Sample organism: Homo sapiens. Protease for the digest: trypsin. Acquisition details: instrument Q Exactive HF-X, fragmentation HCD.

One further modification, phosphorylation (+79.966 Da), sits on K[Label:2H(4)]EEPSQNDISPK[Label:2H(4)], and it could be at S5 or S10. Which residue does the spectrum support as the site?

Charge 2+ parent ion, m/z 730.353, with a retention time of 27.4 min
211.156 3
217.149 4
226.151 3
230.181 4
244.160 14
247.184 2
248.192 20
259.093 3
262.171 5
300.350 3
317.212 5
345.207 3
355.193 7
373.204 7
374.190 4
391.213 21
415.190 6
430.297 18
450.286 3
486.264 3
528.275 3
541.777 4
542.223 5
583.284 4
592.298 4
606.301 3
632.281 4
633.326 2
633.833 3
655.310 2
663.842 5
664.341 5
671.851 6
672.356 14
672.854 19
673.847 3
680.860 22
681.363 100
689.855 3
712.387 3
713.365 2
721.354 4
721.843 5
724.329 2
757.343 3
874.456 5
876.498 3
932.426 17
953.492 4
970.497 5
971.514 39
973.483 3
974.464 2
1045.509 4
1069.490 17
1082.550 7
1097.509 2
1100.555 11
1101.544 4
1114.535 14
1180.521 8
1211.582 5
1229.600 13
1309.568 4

S10 bears the modification, and the peptide is K[Label:2H(4)]EEPSQNDIS[Phospho]PK[Label:2H(4)]. S10 fits y3 at 415.190, b8 at 932.426 and b9 at 1045.509; the alternative, S5, fails to.

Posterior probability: 99%
Peak annotations:
mz,ion
681.363,precursor-H3PO4++
971.514,y9-H3PO4
391.213,b3
248.192,y2
430.297,y4-H3PO4
1069.490,y9
932.426,b8
244.160,b2-H2O
1114.535,b10-H3PO4
1229.600,y11-H3PO4
1100.555,y10-H3PO4
1180.521,y10-H2O
373.204,b3-H2O
415.190,y3
721.843,precursor-NH3++
262.171,b2
317.212,y3-H3PO4
1211.582,b11-H3PO4
874.456,y8-H3PO4
542.223,internal-PSQND
230.181,y2-H2O
374.190,b3-NH3
1309.568,b11
1045.509,b9
757.343,y6
528.275,y4
486.264,y9-H3PO4++
259.093,internal-EE
606.301,b11-H3PO4++
655.310,internal-PSQNDI